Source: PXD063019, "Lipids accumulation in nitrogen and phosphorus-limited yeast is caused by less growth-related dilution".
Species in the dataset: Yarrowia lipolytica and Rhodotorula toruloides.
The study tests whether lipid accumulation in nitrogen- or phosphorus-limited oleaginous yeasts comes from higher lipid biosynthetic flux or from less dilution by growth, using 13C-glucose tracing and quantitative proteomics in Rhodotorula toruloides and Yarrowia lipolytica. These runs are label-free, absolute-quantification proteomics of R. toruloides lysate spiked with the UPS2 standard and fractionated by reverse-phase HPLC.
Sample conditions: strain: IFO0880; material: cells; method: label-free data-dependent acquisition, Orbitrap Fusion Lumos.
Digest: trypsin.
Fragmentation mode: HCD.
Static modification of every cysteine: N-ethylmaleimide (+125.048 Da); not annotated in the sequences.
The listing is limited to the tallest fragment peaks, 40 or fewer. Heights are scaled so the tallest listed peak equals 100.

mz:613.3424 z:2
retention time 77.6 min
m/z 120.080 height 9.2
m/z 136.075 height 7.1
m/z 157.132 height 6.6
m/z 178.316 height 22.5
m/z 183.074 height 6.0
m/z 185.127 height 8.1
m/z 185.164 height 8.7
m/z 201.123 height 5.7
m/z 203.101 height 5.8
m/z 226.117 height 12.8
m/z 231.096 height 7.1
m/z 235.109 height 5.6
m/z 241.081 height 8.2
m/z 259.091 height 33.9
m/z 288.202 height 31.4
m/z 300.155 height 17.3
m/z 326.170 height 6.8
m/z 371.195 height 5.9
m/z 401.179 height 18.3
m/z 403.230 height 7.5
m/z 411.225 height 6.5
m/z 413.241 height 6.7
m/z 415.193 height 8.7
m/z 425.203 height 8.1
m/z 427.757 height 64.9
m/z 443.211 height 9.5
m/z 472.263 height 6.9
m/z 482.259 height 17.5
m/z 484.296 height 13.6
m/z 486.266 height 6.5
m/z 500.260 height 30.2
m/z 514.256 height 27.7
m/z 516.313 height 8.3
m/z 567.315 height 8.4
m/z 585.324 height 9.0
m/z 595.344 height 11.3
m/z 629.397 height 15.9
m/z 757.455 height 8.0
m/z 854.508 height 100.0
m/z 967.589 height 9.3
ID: EELPQLLDLR - 0.98
Calculated mass: 1224.6714 Da | Error: -0.9 ppm | Explained intensity: 54% | Bond coverage: 7 of 9 | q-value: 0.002 | Neutral mass: 1224.670 Da | Residues whose order the peaks leave open: L9-R10
Peaks accounted for:
m/z 120.080 height 9.2 annotation ?
m/z 136.075 height 7.1 annotation ?
m/z 157.132 height 6.6 annotation ?
m/z 178.316 height 22.5 annotation ?
m/z 183.074 height 6.0 annotation ?
m/z 185.127 height 8.1 annotation ?
m/z 185.164 height 8.7 annotation ?
m/z 201.123 height 5.7 annotation ?
m/z 203.101 height 5.8 annotation ?
m/z 226.117 height 12.8 annotation int(PQ)
m/z 231.096 height 7.1 annotation a2
m/z 235.109 height 5.6 annotation ?
m/z 241.081 height 8.2 annotation b2-H2O
m/z 259.091 height 33.9 annotation b2
m/z 288.202 height 31.4 annotation y2
m/z 300.155 height 17.3 annotation ?
m/z 326.170 height 6.8 annotation ?
m/z 371.195 height 5.9 annotation ?
m/z 401.179 height 18.3 annotation ?
m/z 403.230 height 7.5 annotation y3
m/z 411.225 height 6.5 annotation ?
m/z 413.241 height 6.7 annotation ?
m/z 415.193 height 8.7 annotation ?
m/z 425.203 height 8.1 annotation ?
m/z 427.757 height 64.9 annotation y7 2+
m/z 443.211 height 9.5 annotation ?
m/z 472.263 height 6.9 annotation ?
m/z 482.259 height 17.5 annotation ?
m/z 484.296 height 13.6 annotation y8 2+
m/z 486.266 height 6.5 annotation ?
m/z 500.260 height 30.2 annotation ?
m/z 514.256 height 27.7 annotation ?
m/z 516.313 height 8.3 annotation y4
m/z 567.315 height 8.4 annotation int(PQLLD)
m/z 585.324 height 9.0 annotation ?
m/z 595.344 height 11.3 annotation ?
m/z 629.397 height 15.9 annotation y5
m/z 757.455 height 8.0 annotation y6
m/z 854.508 height 100.0 annotation y7
m/z 967.589 height 9.3 annotation y8